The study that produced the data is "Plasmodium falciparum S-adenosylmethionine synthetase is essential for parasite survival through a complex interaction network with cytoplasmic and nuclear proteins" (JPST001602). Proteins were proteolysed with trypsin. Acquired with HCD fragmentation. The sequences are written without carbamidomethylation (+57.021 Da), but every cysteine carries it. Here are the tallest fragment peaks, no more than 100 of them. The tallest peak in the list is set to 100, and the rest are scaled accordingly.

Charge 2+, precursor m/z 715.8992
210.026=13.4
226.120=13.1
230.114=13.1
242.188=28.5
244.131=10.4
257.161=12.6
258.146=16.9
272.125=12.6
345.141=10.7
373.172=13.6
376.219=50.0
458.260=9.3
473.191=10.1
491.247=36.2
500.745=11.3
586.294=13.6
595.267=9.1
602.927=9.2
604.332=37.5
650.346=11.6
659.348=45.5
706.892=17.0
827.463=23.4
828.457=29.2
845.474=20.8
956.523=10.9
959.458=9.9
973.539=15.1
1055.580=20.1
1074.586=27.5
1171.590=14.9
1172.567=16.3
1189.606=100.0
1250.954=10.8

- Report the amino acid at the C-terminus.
  Lysine, i.e. K.

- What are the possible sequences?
  IKDTQQIIDTQK [0.99]

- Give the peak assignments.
  - 1189.606: y10
- 376.219: y3
- 659.348: y11^2
- 604.332: y5
- 491.247: y4
- 828.457: y7-17
- 242.188: b2
- 1074.586: y9
- 827.463: b7
- 845.474: y7
- 1055.580: b9
- 706.892: prec-18^2
- 258.146: y2-17
- 1172.567: y10-17
- 973.539: y8
- 1171.590: y10-18
- 586.294: y10-18^2
- 230.114: int TQ
- 257.161: y2-18
- 650.346: y11-18^2
- 345.141: int DTQ
- 244.131: int KD
- 458.260: b4